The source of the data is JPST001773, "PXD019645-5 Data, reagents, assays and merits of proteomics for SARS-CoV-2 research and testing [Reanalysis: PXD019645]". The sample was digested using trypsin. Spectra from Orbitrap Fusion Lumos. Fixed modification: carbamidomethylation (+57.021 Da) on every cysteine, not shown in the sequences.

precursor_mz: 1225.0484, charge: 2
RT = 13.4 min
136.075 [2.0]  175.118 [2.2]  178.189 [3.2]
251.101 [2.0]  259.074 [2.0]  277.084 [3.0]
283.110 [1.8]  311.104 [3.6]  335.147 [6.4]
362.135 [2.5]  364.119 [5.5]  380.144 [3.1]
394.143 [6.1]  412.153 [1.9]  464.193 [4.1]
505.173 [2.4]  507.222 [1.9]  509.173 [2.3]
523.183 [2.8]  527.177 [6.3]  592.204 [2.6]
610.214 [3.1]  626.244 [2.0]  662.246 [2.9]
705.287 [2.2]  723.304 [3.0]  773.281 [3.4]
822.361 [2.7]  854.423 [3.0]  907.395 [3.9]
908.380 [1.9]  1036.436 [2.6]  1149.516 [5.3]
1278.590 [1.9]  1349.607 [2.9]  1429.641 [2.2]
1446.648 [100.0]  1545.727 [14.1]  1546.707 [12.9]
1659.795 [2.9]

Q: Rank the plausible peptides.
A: YSEM(+15.99)YTIVPAEIESQVEECR
ID confidence: near certain, 99%
Competing matches: n/a

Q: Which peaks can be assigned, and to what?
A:
- 175.118: y1
- 335.147: y2
- 464.193: y3
- 907.395: y7
- 1036.436: y8
- 1149.516: y9
- 1349.607: y11
- 1446.648: y12
- 1545.727: y13
- 251.101: b2
- 380.144: b3
- 527.177: b4
- 1429.641: y12-NH3
- 362.135: b3-H2O
- 509.173: b4-H2O
- 626.244: b5-CH4SO
- 773.281: b6-H2O
- 259.074: int(EM(+15.99)-H2O)
- 277.084: int(EM(+15.99))
- 283.110: int(M(+15.99)Y-CO)
- 311.104: int(M(+15.99)Y)
- 364.119: int(SEM(+15.99))
- 394.143: int(M(+15.99)YT-H2O)
- 412.153: int(M(+15.99)YT)
- 136.075: Y immonium

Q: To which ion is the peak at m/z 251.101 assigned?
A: Identity of m/z 251.101: b2 - the first 2 residues (YS), charge 1+.